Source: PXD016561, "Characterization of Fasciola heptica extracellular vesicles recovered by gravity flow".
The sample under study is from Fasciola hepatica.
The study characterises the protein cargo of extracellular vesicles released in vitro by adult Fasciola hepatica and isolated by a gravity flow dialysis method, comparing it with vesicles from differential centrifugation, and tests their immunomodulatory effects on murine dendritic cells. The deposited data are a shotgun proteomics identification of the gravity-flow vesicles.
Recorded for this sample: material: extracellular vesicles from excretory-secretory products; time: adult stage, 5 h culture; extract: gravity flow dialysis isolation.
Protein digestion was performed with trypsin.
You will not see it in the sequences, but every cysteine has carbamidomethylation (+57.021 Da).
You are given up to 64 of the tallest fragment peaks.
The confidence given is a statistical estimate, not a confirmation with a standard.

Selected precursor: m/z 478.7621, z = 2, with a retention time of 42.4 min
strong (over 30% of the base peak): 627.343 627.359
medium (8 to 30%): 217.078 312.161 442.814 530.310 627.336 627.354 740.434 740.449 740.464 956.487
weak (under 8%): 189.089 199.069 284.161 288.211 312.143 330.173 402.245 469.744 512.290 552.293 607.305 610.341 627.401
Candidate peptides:
1. DTLPQNLR (prob. 99%)
Calculated monoisotopic mass: 955.5087 Da
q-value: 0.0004
Protein: Alpha-tocopherol transfer protein (D915_000833, A0A4E0RHZ7)
Residues: 7-14
Protein's organism: Fasciola hepatica
Measured neutral mass: 955.510 Da
Residues whose order the peaks leave open: D1-T2, N6-R8
Ions assigned: 189.089 [a2], 199.069 [b2-H2O], 217.078 [b2], 312.161 [b3-H2O], 402.245 [y3], 512.290 [y4-H2O], 530.310 [y4], 610.341 [y5-NH3], 627.359 [y5], 740.434 [y6]